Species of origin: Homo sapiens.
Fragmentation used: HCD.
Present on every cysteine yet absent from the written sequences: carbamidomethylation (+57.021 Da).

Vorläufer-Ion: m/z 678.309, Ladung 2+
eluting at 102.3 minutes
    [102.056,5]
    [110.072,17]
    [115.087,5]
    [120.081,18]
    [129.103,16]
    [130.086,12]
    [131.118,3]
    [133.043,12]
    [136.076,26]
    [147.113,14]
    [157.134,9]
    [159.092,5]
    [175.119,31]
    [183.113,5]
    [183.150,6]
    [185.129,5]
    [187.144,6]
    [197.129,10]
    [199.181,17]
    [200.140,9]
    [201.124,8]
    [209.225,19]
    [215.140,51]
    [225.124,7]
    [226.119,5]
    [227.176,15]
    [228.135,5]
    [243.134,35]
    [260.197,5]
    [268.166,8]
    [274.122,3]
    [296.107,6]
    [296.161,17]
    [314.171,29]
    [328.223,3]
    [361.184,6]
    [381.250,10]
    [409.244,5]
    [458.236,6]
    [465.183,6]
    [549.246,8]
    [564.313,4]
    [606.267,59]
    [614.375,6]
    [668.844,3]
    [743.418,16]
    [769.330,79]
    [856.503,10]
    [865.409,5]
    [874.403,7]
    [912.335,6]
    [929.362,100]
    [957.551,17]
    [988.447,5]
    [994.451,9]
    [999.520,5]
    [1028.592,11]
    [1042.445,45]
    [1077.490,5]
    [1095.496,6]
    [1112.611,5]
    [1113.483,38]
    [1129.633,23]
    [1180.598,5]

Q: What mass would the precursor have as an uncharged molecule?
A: Using (m/z − 1.00728) × 2, the mass is 1354.603 Da.

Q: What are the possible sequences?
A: ELALCYGGMAN(deam)R
Chance of being right: 99%

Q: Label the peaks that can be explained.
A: a1 102.056, C(cam) immonium 133.043, Y immonium 136.076, internal LA-28 157.134, y1 175.119, internal LA 185.129, a2 215.140, b2-18 225.124, b2 243.134, internal LC 274.122, b3-18 296.161, b3 314.171, y3 361.184, b4-18 409.244, y8^2+ 465.183, y5 549.246, y6 606.267, y7 769.330, y8-17 912.335, y8 929.362, y9 1042.445, y10 1113.483

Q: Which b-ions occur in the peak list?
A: b2 and b3.

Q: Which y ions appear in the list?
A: y1, y3, y5, y6, y7, y8, y9 and y10.

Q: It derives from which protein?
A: Xanthine dehydrogenase/oxidase (XDH, P47989), residues 451 to 462.